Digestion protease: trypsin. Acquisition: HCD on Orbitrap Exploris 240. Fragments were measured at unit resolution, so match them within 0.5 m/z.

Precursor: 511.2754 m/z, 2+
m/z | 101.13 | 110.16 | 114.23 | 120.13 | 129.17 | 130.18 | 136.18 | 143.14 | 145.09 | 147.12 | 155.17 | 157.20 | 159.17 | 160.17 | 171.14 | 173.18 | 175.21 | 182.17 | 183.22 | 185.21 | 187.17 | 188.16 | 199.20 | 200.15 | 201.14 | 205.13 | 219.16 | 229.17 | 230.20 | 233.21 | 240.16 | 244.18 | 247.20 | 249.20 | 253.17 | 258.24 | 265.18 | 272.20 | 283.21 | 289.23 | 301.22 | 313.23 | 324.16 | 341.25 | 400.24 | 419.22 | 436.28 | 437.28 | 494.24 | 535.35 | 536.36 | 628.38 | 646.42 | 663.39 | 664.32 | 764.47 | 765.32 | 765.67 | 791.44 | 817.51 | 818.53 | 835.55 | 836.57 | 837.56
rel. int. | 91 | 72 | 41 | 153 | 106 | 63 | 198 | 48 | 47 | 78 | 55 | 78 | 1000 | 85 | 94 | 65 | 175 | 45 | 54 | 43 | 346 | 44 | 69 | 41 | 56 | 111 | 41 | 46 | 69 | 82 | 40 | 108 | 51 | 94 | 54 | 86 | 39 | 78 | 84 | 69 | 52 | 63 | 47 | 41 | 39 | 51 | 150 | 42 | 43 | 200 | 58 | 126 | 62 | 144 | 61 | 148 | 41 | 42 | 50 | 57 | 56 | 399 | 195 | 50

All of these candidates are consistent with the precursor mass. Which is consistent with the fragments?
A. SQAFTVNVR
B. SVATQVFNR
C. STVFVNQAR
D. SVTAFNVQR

The answer is SVATQVFNR, option B. Matched b and y ion counts: 3 for A, 9 for B, 2 for C and 5 for D.

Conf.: very high
Fragment annotation: a2 at 159.17 | y7 at 835.55 | b2 at 187.17 | y4 at 535.35 | y7 13C at 836.57 | y1 at 175.21 | imm F at 120.13 | y3 at 436.28 | y6 at 764.47 | y5 at 663.39 | b3 at 258.24 | y2-NH3 at 272.20 | y1-H2O at 157.20 | y2 at 289.23 | a3 at 230.20 | y5-NH3 at 646.42 | y5 13C at 664.32 | y4 13C at 536.36 | y7-H2O at 817.51 | y3-NH3 at 419.22 | y3 13C at 437.28 | y6 13C at 765.32 | b4-H2O at 341.25 | b3-H2O at 240.16